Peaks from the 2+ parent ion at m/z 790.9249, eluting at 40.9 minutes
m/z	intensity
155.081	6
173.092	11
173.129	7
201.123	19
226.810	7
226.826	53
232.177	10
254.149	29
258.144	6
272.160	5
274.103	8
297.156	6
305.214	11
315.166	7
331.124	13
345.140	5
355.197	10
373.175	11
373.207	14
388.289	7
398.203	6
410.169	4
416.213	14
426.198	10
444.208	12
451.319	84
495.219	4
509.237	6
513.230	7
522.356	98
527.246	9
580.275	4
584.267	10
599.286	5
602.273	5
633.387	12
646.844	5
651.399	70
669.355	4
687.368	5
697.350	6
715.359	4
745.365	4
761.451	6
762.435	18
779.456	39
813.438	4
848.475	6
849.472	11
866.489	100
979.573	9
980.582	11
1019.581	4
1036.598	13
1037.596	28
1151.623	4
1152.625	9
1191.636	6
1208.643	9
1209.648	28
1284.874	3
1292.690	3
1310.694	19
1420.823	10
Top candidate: ATVTGDGLSQEAK(tmtpro) (very strong, 99%)
Modified residues: a TMTpro tag on K13; Molecular formula: C60[13C]7H114N16[15N]2O25; Explained intensity: 68%; Backbone bonds with an ion: 11 of 12; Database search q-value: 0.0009; Order not fixed by the main ion series: A1-T2
Assignments:
- 451.319: y1
- 522.356: y2
- 651.399: y3
- 779.456: y4
- 866.489: y5
- 979.573: y6
- 1036.598: y7
- 1151.623: y8
- 1208.643: y9
- 173.092: b2
- 272.160: b3
- 373.207: b4
- 602.273: b7
- 715.359: b8
- 633.387: y3-H2O
- 761.451: y4-H2O
- 762.435: y4-NH3
- 848.475: y5-H2O
- 155.081: b2-H2O
- 254.149: b3-H2O
- 355.197: b4-H2O
- 527.246: b6-H2O
- 584.267: b7-H2O
- 697.350: b8-H2O
- 687.368: a8
- 173.129: internal-TV-CO
- 201.123: internal-TV
- 258.144: internal-VTG
- 274.103: internal-TGD
- 331.124: internal-TGDG
- 345.140: internal-SQE
- 305.214: whole tag
- 980.582: y6 M+1

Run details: The protease here was trypsin. Source instrument: Orbitrap Fusion Lumos.